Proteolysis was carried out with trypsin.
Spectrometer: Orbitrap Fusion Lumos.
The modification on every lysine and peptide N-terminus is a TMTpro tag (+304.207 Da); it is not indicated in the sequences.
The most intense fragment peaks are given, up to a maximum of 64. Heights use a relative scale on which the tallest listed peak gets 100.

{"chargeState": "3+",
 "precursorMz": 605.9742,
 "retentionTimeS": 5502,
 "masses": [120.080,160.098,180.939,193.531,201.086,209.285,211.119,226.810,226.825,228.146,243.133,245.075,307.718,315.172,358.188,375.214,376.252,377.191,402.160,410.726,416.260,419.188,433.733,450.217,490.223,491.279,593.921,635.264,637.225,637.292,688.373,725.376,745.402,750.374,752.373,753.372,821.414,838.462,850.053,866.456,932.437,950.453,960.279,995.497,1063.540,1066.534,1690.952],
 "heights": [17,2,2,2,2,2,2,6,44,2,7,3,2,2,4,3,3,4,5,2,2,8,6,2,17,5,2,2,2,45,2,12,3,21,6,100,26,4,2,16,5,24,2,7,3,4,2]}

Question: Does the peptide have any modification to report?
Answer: The answer is no.

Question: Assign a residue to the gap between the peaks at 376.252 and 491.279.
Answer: Observed 115.027, residue mass 115.027, matched to aspartate (D).

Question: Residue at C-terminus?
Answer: That is aspartate (D).

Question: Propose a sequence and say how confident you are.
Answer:
* ADDFIEALFARED (secure, 99%)

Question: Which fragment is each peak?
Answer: 120.080 -> immonium F, 201.086 -> int(EA), 228.146 -> int(AR), 243.133 -> int(IE), 245.075 -> y2-H2O, 375.214 -> int(FAR), 376.252 -> b1, 402.160 -> y3-NH3, 419.188 -> y3, 490.223 -> y4, 491.279 -> b2, 637.292 -> y5, 725.376 -> a4, 750.374 -> y6, 753.372 -> b4, 821.414 -> y7, 838.462 -> a5, 866.456 -> b5, 932.437 -> y8-H2O, 950.453 -> y8, 995.497 -> b6, 1063.540 -> y9, 1066.534 -> b7

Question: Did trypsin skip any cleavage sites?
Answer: Missed sites: 1, after R11.